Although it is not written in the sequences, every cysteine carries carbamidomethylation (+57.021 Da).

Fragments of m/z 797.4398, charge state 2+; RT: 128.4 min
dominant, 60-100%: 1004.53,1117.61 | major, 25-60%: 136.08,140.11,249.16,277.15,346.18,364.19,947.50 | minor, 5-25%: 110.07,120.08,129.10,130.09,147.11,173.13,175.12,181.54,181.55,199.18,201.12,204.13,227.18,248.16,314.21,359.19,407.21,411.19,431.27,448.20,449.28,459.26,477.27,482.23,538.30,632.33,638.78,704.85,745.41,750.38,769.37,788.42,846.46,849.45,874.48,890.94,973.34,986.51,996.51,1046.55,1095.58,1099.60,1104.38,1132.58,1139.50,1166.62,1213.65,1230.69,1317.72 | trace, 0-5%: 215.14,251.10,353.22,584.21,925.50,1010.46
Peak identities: 147.11 [y1 +K], 204.13 [y2 +G], 448.20 [y4 +DE], 632.33 [y5 +K[Propionyl]], 745.41 [y6 +L], 846.46 [y7 +T], 947.50 [y8 +T], 1004.53 [y9 +G], 1117.61 [y10 +L], 1230.69 [y11 +I], 1317.72 [y12 +S], 277.15 [b2 +LY], 364.19 [b3 +S], 477.27 [b4 +I], 129.10 [y1-18], 130.09 [y1-17], 986.51 [y9-18], 1099.60 [y10-18], 346.18 [b3-18], 459.26 [b4-18], 249.16 [a2], 449.28 [a4], 173.13 [internal SI-28], 199.18 [internal IL-28], 201.12 [internal SI], 215.14 [internal TL], 227.18 [internal IL], 251.10 [internal YS], 314.21 [internal SIL], 136.08 [Y immonium]
Peptide matches:
- LYSILGTTLK[Propionyl]DEGK (90%)
PTMs: propionylation on K10
Elemental formula: C72H120N16O24
Precursor error: -0.7 ppm
Explained intensity: 65%
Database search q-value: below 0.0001
Protein: WD repeat-containing protein 1 (WDR1, O75083)
Location: 471-484
Organism: Homo sapiens
Residues the ladder does not order: L1-Y2, D11-E12

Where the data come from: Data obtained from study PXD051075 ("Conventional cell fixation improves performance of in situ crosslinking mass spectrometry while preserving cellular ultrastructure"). The study's record names Escherichia coli and Homo sapiens. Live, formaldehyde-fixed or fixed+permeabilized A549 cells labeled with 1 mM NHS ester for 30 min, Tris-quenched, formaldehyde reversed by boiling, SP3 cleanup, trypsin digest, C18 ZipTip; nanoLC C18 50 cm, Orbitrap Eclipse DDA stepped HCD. Sample conditions: strain: A549; material: cells; treatment: 4% formaldehyde fixation; dose: 1 mM labeling reagent; time: 30 min labeling; medium: Ham's F-12K with 10% FBS. Protease: trypsin. Instrument used: Orbitrap Eclipse. Fragmentation used: HCD.